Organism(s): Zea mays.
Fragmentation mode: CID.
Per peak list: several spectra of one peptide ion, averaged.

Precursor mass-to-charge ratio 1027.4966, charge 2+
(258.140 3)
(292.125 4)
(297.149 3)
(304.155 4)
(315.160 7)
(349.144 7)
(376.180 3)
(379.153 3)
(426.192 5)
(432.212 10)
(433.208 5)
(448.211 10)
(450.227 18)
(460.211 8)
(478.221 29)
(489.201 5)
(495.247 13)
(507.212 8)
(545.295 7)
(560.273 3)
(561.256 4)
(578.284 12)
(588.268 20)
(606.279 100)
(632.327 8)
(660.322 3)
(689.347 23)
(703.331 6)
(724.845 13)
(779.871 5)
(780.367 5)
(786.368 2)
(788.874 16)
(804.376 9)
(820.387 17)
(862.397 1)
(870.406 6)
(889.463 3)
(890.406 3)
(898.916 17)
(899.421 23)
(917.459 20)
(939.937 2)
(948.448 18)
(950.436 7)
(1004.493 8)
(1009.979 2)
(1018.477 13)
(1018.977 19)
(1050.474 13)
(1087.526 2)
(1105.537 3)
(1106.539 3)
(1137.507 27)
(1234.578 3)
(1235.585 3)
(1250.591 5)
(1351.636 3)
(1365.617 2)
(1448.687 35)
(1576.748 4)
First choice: SAVGYQPTLSTEMGSLQER
How sure: confident
Could also be: none in contention
Molecular formula: C86H140N24O32S; Monoisotopic mass: 2052.9786 Da; Explained intensity: 91%; Protein: ATP synthase subunit beta, chloroplastic (atpB, P00827); Location: 294-312; Taxon: Zea mays; Order not shown by the fragments: S1-A2, E18-R19
Peaks accounted for: 606.279 [b6], 1448.687 [y13], 478.221 [b5], 1137.507 [y10], 899.421 [y16 2+ isotope], 689.347 [y6], 588.268 [b6-H2O], 917.459 [b9], 1018.977 [precursor-NH3 2+], 948.448 [y17 2+], 450.227 [a5], 820.387 [y7], 898.916 [y16 2+], 788.874 [y14 2+], 724.845 [y13 2+], 1050.474 [y9], 1018.477 [precursor-H2O 2+], 578.284 [a6], 432.212 [y3], 448.211 [internal-VGYQ], 804.376 [b8], 632.327 [y5], 1004.493 [b10], 460.211 [b5-H2O], 315.160 [b4], 349.144 [internal-GYQ], 545.295 [y4], 703.331 [b7], 870.406 [y15 2+], 780.367 [y14-NH3 2+], 779.871 [y14-H2O 2+], 1250.591 [y11], 292.125 [internal-YQ], 304.155 [y2], 1576.748 [y14], 1235.585 [b12 isotope], 890.406 [y16-NH3 2+], 258.140 [b3], 1106.539 [b11 isotope], 1105.537 [b11], 1234.578 [b12], 297.149 [b4-H2O], 1351.636 [y12], 889.463 [a9], 786.368 [b8-H2O], 1087.526 [b11-H2O], 1365.617 [b13], 939.937 [y17-NH3 2+]